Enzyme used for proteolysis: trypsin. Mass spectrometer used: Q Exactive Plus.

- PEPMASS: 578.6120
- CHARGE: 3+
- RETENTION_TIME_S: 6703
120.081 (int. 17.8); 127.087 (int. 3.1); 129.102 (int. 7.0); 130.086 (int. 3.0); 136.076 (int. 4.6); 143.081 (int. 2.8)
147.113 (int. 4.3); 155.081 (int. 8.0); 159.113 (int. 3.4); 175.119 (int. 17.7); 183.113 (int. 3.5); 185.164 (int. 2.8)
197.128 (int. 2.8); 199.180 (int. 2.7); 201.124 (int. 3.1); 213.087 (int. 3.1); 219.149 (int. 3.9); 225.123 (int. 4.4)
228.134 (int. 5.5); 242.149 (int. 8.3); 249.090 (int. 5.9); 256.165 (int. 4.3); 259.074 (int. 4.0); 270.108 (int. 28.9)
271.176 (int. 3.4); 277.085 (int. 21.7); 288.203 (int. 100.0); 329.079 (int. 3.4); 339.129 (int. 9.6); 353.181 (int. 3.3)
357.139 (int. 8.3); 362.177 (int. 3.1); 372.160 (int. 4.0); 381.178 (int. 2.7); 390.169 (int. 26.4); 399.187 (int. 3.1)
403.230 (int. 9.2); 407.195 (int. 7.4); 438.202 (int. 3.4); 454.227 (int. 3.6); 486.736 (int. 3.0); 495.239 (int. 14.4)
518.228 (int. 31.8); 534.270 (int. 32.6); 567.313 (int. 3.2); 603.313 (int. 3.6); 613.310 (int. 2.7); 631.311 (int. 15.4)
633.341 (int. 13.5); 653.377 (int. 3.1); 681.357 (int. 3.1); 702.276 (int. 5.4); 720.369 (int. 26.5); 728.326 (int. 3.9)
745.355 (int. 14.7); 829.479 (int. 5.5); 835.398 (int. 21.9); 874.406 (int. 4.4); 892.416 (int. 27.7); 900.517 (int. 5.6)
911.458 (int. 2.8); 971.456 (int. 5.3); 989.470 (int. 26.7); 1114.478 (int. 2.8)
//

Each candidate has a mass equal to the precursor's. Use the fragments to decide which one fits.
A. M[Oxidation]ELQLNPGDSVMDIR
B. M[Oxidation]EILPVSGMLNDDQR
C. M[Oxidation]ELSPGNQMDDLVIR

The answer is A. Matches among the b and y ions: 15 for A, 4 for B and 4 for C.

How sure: 0.99
Identified fragments: 175.119: y1, 288.203: y2, 403.230: y3, 534.270: y4, 633.341: y5, 720.369: y6, 835.398: y7, 892.416: y8, 989.470: y9, 495.239: y9^2, 277.085: b2, 390.169: b3, 518.228: b4, 631.311: b5, 745.355: b6, 271.176: y2-NH3, 874.406: y8-H2O, 438.202: y8-NH3^2, 971.456: y9-H2O, 213.087: b2-CH4SO, 259.074: b2-H2O, 372.160: b3-H2O, 454.227: b4-CH4SO, 567.313: b5-CH4SO, 681.357: b6-CH4SO, 728.326: b6-NH3, 249.090: a2, 362.177: a3, 603.313: a5, 127.087: int PG-CO, 155.081: int PG, 228.134: int LN, 242.149: int LQ, 270.108: int PGD, 357.139: int PGDS